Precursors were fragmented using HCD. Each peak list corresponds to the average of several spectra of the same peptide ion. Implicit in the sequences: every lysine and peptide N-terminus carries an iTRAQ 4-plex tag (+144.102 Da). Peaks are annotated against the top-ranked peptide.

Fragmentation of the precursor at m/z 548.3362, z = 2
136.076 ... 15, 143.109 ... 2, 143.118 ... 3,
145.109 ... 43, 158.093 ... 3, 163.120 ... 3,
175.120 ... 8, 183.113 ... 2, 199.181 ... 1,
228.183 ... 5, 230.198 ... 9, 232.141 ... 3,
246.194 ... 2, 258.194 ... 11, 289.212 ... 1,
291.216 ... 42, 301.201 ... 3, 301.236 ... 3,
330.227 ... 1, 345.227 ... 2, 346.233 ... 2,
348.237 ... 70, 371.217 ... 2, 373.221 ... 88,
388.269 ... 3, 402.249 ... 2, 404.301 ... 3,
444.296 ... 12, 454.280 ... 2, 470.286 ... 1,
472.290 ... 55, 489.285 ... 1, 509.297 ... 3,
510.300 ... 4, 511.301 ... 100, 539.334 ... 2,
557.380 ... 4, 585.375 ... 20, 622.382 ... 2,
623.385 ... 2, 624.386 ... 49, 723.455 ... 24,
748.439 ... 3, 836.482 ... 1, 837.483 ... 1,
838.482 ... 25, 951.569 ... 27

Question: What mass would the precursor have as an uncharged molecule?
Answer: Neutral mass = 2 × (m/z − 1.00728) = 1094.658 Da.

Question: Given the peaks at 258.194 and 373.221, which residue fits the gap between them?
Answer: A difference of 115.027 is observed; it matches aspartate (D), residue mass 115.027.

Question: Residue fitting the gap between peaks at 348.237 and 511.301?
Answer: The residue mass of tyrosine (Y) is 163.063, which matches the gap of 163.064.

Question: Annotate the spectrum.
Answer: [(291.216, "y1"), (348.237, "y2"), (511.301, "y3"), (624.386, "y4"), (723.455, "y5"), (838.482, "y6"), (258.194, "b1"), (373.221, "b2"), (472.290, "b3"), (585.375, "b4"), (748.439, "b5"), (330.227, "y2-18"), (454.280, "b3-18"), (230.198, "a1"), (345.227, "a2"), (444.296, "a3"), (557.380, "a4"), (539.334, "parent-18^2"), (136.076, "imm Y"), (145.109, "cleaved tag")]

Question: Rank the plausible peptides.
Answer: LDVIYGK
Estimated confidence: confident, 99%
Could also be: none

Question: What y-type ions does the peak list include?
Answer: y1, y2, y3, y4, y5 and y6.

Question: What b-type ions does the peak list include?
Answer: b1, b2, b3, b4 and b5.

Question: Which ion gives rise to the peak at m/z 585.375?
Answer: The identity of the m/z 585.375 peak is b4: the first 4 residues (LDVI), charge 1+.